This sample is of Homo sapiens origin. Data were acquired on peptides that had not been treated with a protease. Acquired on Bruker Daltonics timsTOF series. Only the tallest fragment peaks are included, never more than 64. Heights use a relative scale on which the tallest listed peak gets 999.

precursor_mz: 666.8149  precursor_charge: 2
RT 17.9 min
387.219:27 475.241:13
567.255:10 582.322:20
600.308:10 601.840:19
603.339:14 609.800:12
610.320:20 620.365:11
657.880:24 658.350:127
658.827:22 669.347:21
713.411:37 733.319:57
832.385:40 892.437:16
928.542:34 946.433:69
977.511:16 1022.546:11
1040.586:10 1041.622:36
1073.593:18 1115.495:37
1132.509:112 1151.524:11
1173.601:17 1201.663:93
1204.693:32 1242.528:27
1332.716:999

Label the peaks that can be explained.
475.24 → y3
600.31 → b5
733.32 → y5
832.39 → y6
946.43 → y7
1115.50 → y8-NH3
1132.51 → y8

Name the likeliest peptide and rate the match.
TVWNVEEHRY (0.99)

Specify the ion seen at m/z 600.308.
At m/z 600.308: b5, corresponding to the first 5 residues (TVWNV), charge 1+.

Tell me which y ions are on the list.
y3, y5, y6, y7 and y8.

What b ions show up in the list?
b5.

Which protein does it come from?
Protein O-mannosyl-transferase 1 (POMT1, Q9Y6A1), residues 506 to 515.